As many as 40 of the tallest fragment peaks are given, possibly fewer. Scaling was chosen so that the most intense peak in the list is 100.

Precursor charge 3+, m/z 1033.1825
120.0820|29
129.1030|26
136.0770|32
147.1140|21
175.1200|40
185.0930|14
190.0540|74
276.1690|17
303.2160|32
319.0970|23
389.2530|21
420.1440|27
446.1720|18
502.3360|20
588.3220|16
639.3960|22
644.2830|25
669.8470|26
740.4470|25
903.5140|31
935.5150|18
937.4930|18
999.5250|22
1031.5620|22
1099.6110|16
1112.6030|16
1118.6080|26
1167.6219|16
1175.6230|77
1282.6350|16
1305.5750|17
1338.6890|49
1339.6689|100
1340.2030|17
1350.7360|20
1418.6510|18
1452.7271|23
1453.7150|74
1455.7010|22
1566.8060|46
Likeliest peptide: (ac)-M(ox)ETPTM(ox)KPDTVLILDYGSQYTHLITR [99%]
Cleavages seen: 18 of 25
Observed mass: 3096.526 Da
Assigned peaks: {"y1": 175.1200, "y2": 276.1690, "y3": 389.2530, "y4": 502.3360, "y5": 639.3960, "y6": 740.4470, "y7": 903.5140, "y8": 1031.5620, "y9": 1118.6080, "y10": 1175.6230, "y10^2": 588.3220, "y11": 1338.6890, "y11^2": 669.8470, "y12": 1453.7150, "y13": 1566.8060, "b1": 190.0540, "b2": 319.0970, "b3": 420.1440, "b11": 1305.5750, "b12": 1418.6510, "b11-18^2": 644.2830, "imm. Y": 136.0770}

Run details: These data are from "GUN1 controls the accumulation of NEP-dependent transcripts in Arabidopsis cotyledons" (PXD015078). The sample originates from Arabidopsis thaliana. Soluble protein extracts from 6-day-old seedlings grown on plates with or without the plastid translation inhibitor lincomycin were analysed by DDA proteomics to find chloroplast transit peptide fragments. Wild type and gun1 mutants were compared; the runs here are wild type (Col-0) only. The sample: strain: Col-0; genotype: wild type; material: seedlings (cotyledons); treatment: lincomycin; time: 6 days after sowing; extract: soluble protein fraction. Digestion: trypsin. Mass spectrometer used: Q Exactive.